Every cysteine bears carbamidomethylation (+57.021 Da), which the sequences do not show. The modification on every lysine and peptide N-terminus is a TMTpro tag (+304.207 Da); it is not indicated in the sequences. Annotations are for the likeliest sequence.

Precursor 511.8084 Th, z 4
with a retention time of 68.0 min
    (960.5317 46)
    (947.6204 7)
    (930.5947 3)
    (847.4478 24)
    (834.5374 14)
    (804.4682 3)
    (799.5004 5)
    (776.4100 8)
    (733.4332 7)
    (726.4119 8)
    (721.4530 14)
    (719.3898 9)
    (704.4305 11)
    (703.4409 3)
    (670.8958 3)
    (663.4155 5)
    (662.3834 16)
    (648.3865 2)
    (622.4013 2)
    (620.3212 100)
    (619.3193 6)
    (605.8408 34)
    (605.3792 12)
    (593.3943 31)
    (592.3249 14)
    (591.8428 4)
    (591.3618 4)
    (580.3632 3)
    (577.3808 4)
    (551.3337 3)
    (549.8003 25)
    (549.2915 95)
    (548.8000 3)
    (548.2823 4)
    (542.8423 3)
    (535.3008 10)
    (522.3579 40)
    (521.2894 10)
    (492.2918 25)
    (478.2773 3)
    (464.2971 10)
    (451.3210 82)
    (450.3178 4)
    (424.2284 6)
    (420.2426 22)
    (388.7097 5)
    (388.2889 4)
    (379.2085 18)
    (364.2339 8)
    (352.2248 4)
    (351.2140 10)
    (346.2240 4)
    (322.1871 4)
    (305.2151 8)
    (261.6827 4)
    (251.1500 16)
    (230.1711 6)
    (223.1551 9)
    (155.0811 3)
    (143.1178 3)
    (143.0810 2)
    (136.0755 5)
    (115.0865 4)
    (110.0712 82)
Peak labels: {"110.07": "immonium H", "115.09": "internal AA-CO", "143.08": "internal AA", "223.16": "internal LH-CO", "251.15": "internal LH", "261.68": "y2 2+", "305.22": "cleaved tag", "322.19": "internal ALH", "364.23": "internal LHL", "379.21": "internal GALH", "420.24": "b1", "451.32": "y1", "492.29": "internal HLIQ", "521.29": "a2", "522.36": "y2", "542.84": "y7 2+", "592.32": "a3", "593.39": "y3", "605.84": "b9 2+", "620.32": "b3", "662.38": "b10 2+", "663.42": "y10 2+", "703.44": "y4-H2O", "704.43": "y4-NH3", "719.39": "b4", "721.45": "y4", "726.41": "b11 2+", "776.41": "b5", "804.47": "y13-NH3 2+", "834.54": "y5", "847.45": "b6", "930.59": "y6-NH3", "947.62": "y6", "960.53": "b7"}
Proposed peptides: {"DEAVGALHLIQAAK": "99%"}
Modifications: only the fixed ones
Elemental formula: C79[13C]14H156N20[15N]4O26
Calculated monoisotopic mass: 2043.1974 Da
Error: +3.5 ppm
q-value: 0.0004
Protein match: Bifunctional UDP-N-acetylglucosamine 2-epimerase/N-acetylmannosamine kinase (GNE, Q9Y223)
Position in protein: 619-632
Species: Homo sapiens
Observed mass: 2043.204 Da
Stretches of unproven order: E2-A3

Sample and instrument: The sample material stems from Homo sapiens. Sample details: material: cells. Protease: trypsin. Precursors were fragmented using HCD.